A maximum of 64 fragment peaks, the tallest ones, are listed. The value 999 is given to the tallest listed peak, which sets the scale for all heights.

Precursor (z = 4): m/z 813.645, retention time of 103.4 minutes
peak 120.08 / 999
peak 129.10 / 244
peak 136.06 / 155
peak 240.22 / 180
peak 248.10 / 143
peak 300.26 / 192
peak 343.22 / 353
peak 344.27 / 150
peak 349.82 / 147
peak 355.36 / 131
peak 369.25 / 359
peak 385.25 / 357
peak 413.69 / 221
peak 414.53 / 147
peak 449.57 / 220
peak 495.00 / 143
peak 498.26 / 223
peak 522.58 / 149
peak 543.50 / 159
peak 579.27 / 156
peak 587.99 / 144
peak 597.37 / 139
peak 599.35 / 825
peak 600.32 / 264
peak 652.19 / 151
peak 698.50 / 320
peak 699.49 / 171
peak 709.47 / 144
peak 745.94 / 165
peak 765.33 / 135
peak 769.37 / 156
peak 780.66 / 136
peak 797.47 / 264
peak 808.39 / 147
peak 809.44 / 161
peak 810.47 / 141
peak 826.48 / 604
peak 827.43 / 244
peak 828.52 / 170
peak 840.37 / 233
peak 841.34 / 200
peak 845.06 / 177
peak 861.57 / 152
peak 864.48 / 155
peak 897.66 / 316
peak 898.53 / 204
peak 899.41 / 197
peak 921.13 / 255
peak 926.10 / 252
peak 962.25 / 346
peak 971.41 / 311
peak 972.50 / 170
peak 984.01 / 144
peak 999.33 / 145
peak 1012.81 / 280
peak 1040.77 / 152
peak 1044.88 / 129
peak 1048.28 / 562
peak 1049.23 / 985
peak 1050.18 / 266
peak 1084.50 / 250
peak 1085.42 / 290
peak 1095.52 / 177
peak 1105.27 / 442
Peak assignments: y2 +TK = 248.10, y3 +H = 385.25, y4 +L = 498.26, y5 +T = 599.35, y5²⁺ = 300.26, y6 +V = 698.50, y6²⁺ = 349.82, y7 +A = 769.37, y8 +G = 826.48, y9 +A = 897.66, y16²⁺ = 861.57, y17²⁺ +E = 926.10, y19²⁺ +DM = 1049.23, y27³⁺ = 962.25, b2 +(-17.03)-QK = 240.22, b3 +E = 369.25, b7 = 709.47, b7²⁺ = 355.36, b8 +M = 840.37, b9 +M = 971.41, b10 +L = 1084.50, b19²⁺ = 1048.28, y1-H2O = 129.10, b20-H2O²⁺ = 1095.52, immonium F = 120.08, y5+i = 600.32, y6+i = 699.49, y8+i = 827.43, y9+i = 898.53, b9+i = 972.50
Leading candidate: (-17.03)-QKEPGEGMMLADMEEVHQALFAGAVTLHTK, probability 99%
PTMs: cyclisation to pyroglutamate on the N-terminus | Formula: C141H223N37O45S3 | Calculated monoisotopic mass: 3250.5461 Da | Explained intensity: 60%

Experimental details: Species in the dataset: Rhizobium sp. Leaf68 and Sphingomonas sp. Leaf257. For digestion, trypsin was used. Peptides were fragmented with HCD and the spectra were recorded on Orbitrap Fusion. Low-resolution MS/MS; allow 0.5 m/z on fragment masses.